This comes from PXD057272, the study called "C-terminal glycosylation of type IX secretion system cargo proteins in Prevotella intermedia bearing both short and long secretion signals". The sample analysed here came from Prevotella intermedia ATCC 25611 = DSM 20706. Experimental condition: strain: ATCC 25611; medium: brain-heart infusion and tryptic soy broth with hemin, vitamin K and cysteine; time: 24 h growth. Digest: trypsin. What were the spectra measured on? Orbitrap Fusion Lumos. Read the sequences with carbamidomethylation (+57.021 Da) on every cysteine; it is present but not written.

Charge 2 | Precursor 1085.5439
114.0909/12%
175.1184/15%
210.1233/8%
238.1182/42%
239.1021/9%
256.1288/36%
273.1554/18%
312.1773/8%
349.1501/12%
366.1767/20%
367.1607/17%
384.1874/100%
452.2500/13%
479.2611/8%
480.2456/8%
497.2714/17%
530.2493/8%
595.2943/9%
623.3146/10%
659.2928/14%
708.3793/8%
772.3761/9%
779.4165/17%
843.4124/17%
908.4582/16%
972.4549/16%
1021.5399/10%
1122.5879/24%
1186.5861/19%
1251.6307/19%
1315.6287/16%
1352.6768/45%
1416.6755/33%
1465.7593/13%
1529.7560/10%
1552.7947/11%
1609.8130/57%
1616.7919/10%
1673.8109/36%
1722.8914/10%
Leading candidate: [Acetyl]-VNQIGSLTETLEAIEM[Oxidation]AHR
Probability correct: 40%
Neutral mass: 2169.073 Da
Fragment matches: y1 = 175.12, y2 = 312.18, y4 = 530.25, y5 = 659.29, y6 = 772.38, y7 = 843.41, y8 = 972.45, y10 = 1186.59, y11 = 1315.63, y12 = 1416.68, y13 = 1529.76, y14 = 1616.79, y15 = 1673.81, b2 = 256.13, b3 = 384.19, b4 = 497.27, y5-CH4SO = 595.29, y6-CH4SO = 708.38, y7-CH4SO = 779.42, y8-CH4SO = 908.46, y9-CH4SO = 1021.54, y10-CH4SO = 1122.59, y11-CH4SO = 1251.63, y12-CH4SO = 1352.68, y13-CH4SO = 1465.76, y14-CH4SO = 1552.79, y15-CH4SO = 1609.81, y16-CH4SO = 1722.89, b2-H2O = 238.12, b2-NH3 = 239.10, b3-H2O = 366.18, b3-NH3 = 367.16, b4-H2O = 479.26, b4-NH3 = 480.25, b6-H2O = 623.31, a1 = 114.09